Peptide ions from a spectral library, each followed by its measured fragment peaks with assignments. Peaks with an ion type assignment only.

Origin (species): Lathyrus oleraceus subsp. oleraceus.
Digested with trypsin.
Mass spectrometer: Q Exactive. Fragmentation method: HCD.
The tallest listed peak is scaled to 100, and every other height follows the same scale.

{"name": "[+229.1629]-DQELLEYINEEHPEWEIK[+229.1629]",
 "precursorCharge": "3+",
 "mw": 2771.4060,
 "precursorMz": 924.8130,
 "productMz": [1476.732, 1120.574, 1030.576, 957.509, 933.525, 828.465, 804.482, 715.382, 687.387, 618.404, 602.299, 574.304, 542.226, 489.360, 473.256, 413.183, 376.275, 373.135, 345.197, 316.129, 267.109, 244.093, 243.134, 235.119, 230.170, 228.135, 227.103, 226.082, 199.108, 159.092, 136.076, 110.072],
 "i": [6, 29, 43, 86, 11, 49, 36, 76, 10, 25, 53, 15, 17, 42, 13, 9, 56, 8, 28, 8, 6, 17, 8, 14, 59, 7, 24, 7, 12, 8, 46, 100],
 "ion": ["b10", "b7", "y6", "b6", "y5", "b5", "y4", "b4", "a4", "y3", "b3", "a3", "int(PEWE)", "y2", "b2", "int(PEW)", "y1", "int(NEE)", "b1", "int(EW)", "int(EH)", "int(NE)", "int(EL)", "int(HP)", "intact tag", "int(IN)", "int(PE)", "int(NE-H2O)", "int(PE-CO)", "immonium W", "immonium Y", "immonium H"]}
Certainty: high

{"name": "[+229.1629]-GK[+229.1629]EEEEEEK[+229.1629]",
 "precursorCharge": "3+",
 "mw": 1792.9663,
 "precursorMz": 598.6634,
 "productMz": [874.444, 763.403, 709.859, 645.332, 634.362, 580.814, 516.294, 505.318, 451.771, 387.249, 376.275, 287.192, 230.170],
 "i": [7, 7, 7, 12, 9, 10, 8, 20, 13, 8, 28, 9, 100],
 "ion": ["y5-H2O", "y4", "b8²⁺", "b7²⁺", "y3", "b6²⁺", "b5²⁺", "y2", "b4²⁺", "b3²⁺", "y1", "b1", "intact tag"]}
Certainty: high

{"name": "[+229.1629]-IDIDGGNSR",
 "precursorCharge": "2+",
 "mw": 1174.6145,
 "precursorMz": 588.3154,
 "productMz": [833.376, 800.434, 743.415, 718.347, 686.392, 571.365, 490.237, 473.210, 458.281, 359.167, 343.253, 315.259, 262.151, 245.124, 230.170, 175.119, 158.092, 112.087],
 "i": [9, 9, 7, 22, 21, 9, 75, 5, 44, 8, 10, 13, 7, 9, 100, 27, 14, 8],
 "ion": ["y8", "b6", "b5", "y7", "b4", "b3", "y5", "y5-NH3", "b2", "y3-NH3", "b1", "a1", "y2", "y2-NH3", "intact tag", "y1", "y1-NH3", "immonium R-NH3"]}
Certainty: high

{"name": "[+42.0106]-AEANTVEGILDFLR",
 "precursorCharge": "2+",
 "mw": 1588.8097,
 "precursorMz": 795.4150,
 "productMz": [962.529, 833.489, 663.383, 550.295, 511.216, 435.271, 314.134, 271.177, 261.159, 243.097, 216.098, 175.119, 120.081, 114.055],
 "i": [32, 36, 19, 20, 36, 36, 30, 15, 15, 100, 14, 53, 32, 23],
 "ion": ["y8", "y7", "y5", "y4", "b5-H2O", "y3", "b3", "y2-NH3", "int(FL)", "b2", "int(NT)", "y1", "immonium F", "b1"]}
Certainty: high

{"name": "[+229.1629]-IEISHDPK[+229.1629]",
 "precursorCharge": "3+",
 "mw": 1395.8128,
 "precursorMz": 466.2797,
 "productMz": [672.413, 654.402, 644.419, 585.381, 557.386, 473.329, 472.297, 444.302, 376.276, 358.265, 343.254, 340.125, 315.259, 253.093, 237.168, 230.170, 225.098, 110.072],
 "i": [26, 12, 8, 22, 10, 70, 58, 9, 45, 5, 16, 4, 10, 11, 4, 66, 6, 100],
 "ion": ["b4", "b4-H2O", "a4", "b3", "a3", "y2", "b2", "a2", "y1", "y1-H2O", "b1", "int(SHD)", "a1", "int(HD)", "y2²⁺", "intact tag", "int(SH)", "immonium H"]}
Certainty: high